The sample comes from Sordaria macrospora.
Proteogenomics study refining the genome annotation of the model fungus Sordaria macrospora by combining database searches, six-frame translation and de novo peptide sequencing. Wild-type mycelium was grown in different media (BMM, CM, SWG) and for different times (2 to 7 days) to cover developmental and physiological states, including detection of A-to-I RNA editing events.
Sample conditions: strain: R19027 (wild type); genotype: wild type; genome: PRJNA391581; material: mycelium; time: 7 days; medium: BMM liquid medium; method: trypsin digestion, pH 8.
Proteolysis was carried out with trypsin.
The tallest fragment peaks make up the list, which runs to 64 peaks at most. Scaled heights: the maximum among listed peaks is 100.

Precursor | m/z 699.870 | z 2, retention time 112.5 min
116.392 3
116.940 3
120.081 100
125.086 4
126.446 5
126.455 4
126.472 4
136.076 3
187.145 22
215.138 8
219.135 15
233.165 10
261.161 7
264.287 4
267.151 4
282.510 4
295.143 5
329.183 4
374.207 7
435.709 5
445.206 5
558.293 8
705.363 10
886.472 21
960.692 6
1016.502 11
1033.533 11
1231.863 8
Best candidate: TLNPSPYLFFLS (confidence 75%); alternatively something else (confidence 25%)
Annotated peaks: 219.135 y2 +LS, 215.138 b2 +TL, 329.183 b3 +N, 886.472 b8, 1033.533 b9 +F, 1016.502 b9-NH3, 187.145 a2, 233.165 int. LF-CO, 261.161 int. LF, 267.151 int. FF-CO, 295.143 int. FF, 374.207 int. PYL, 445.206 int. PSPY, 558.293 int. PSPYL, 705.363 int. PSPYLF, 120.081 F immonium, 136.076 Y immonium